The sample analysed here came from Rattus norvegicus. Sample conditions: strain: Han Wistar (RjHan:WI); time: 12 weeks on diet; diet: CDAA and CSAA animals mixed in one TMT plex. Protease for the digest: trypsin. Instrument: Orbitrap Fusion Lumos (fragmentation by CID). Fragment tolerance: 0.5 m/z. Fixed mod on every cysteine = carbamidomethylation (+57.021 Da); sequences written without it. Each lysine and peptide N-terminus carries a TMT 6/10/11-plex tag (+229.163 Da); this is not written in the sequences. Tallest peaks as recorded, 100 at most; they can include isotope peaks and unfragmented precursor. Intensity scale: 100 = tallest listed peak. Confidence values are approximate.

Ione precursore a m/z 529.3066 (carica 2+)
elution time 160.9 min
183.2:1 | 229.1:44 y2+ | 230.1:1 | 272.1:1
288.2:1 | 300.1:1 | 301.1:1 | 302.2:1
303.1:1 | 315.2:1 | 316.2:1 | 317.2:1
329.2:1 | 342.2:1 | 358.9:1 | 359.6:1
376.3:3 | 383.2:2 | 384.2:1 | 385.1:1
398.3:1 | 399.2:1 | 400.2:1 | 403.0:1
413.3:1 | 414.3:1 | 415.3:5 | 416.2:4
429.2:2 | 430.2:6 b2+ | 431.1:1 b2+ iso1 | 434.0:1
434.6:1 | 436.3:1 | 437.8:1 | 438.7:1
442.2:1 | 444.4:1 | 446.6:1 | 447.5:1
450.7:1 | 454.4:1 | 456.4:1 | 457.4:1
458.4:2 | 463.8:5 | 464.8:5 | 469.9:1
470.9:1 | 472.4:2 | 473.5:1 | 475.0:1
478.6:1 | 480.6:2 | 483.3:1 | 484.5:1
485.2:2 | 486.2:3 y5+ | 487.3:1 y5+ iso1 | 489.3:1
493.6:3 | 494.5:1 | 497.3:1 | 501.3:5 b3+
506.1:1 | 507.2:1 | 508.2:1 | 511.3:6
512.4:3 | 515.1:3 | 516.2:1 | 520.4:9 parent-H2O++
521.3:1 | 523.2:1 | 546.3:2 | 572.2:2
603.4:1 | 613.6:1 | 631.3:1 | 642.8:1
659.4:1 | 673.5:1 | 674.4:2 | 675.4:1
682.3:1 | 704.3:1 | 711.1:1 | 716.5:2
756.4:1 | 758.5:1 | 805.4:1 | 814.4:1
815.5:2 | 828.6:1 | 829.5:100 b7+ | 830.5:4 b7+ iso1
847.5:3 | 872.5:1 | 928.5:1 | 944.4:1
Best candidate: EAAASGLPL (near certain, 99%)
Modified residues: only the fixed ones
Molecular formula: C44[13C]4H81N10[15N]O15
Precursor error: -3.0 ppm
Matched intensity: 60%
Backbone bonds with an ion: 4 of 8
From protein: Thioredoxin domain-containing protein 12 (Txndc12, Q498E0)
Location: 47-55
Organism: Rattus norvegicus
Precursor neutral mass: 1056.599 Da
Stretches of unproven order: E1-A2, S5-L7, P8-L9